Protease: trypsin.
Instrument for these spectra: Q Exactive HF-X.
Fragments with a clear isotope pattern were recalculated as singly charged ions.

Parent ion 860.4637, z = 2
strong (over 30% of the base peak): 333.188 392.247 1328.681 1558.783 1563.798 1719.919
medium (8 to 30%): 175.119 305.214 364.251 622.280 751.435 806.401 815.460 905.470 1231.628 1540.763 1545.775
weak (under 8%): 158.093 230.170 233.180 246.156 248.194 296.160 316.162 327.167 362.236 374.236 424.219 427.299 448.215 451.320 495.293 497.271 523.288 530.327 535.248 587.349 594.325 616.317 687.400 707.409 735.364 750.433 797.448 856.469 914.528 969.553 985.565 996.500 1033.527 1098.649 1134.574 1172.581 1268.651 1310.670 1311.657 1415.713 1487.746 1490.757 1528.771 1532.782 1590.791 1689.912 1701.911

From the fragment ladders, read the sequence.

At charge 2+, a precursor m/z of 860.4637 gives a neutral mass of 1718.913 Da.

y ladder, read from the C-terminal end, beginning with water plus a proton (19.018):
y1 175.119: +156.101 = R
y2 246.156: +71.037 = A
y3 333.188: +87.032 = S
y4 448.215: +115.027 = D
y5 535.248: +87.033 = S
y6 622.280: +87.032 = S
y7 735.364: +113.084 = L/I
y8 806.401: +71.037 = A
y9 905.470: +99.069 = V
y10 1033.527: +128.057 = Q
y11 1134.574: +101.047 = T
y12 1231.628: +97.054 = P
y13 1328.681: +97.053 = P
MH+ exceeds the last y ion by 391.24, corresponding to S with the terminal +304.21

Start at 1.007 (a proton) and follow the b series from the N-terminus:
b1 392.247: +391.240 = S with the terminal +304.21
b(n) 687.400: +295.153 = a gap, left open
b(n) 815.460: +128.060 = Q
b(n) 914.528: +99.068 = V
b(n) 985.565: +71.037 = A
b(n) 1098.649: +113.084 = L/I

Answer: the peptide is [TMTpro]-SPPTQVAISSDSAR, with calculated mass 1718.912 Da. Telling L from I takes more than these masses.

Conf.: secure
Fragment ions:
158.093: y1-NH3
175.119: y1
246.156: y2
296.160: PPT internal
305.214: whole tag
316.162: y3-NH3
327.167: PTQ internal
333.188: y3
364.251: a1
392.247: b1
424.219: PPTQ internal
448.215: y4
497.271: PTQVA internal
523.288: PPTQV internal
535.248: y5
594.325: PPTQVA internal
616.317: y12^2
622.280: y6
687.400: b4
735.364: y7
797.448: b5-H2O
806.401: y8
815.460: b5
905.470: y9
914.528: b6
985.565: b7
1033.527: y10
1098.649: b8
1134.574: y11
1231.628: y12
1310.670: y13-H2O
1311.657: y13-NH3
1328.681: y13
1528.771: b13-NH3
1719.919: precursor